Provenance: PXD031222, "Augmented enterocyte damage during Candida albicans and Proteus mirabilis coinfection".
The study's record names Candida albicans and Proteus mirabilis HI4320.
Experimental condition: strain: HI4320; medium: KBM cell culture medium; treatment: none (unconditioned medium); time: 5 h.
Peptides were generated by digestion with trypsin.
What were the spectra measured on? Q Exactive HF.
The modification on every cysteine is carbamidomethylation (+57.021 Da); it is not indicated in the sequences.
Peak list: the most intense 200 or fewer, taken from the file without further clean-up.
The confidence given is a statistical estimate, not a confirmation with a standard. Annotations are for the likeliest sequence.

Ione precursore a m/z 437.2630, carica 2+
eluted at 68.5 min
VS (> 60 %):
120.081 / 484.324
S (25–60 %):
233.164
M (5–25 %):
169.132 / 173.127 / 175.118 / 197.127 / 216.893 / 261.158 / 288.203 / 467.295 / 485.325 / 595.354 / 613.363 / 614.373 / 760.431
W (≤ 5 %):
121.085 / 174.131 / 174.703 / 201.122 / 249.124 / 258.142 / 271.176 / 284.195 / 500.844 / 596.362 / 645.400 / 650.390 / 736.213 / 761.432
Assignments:
y1 +R	175.118
y2 +L	288.203
y4 +PV	484.324
y5 +E	613.363
y6 +F	760.431
b2 +LF	261.158
y2-NH3	271.176
y4-NH3	467.295
y5-H2O	595.354
a2	233.164
int PV-CO	169.132
int PV	197.127
Imm-F	120.081
Imm-F isotope	121.085
y4 isotope	485.325
y5-H2O isotope	596.362
y6 isotope	761.432
Proposed sequence: LFEPVLR
Probability: 99%
Mods: none
Calculated monoisotopic mass: 872.5120 Da
Precursor mass error: -0.6 ppm
Intensity explained: 83%
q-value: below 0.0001
Protein: DNA gyrase subunit B (gyrB, B4F0U8)
Position in protein: 659-665
Protein's organism: Proteus mirabilis
Neutral mass: 872.511 Da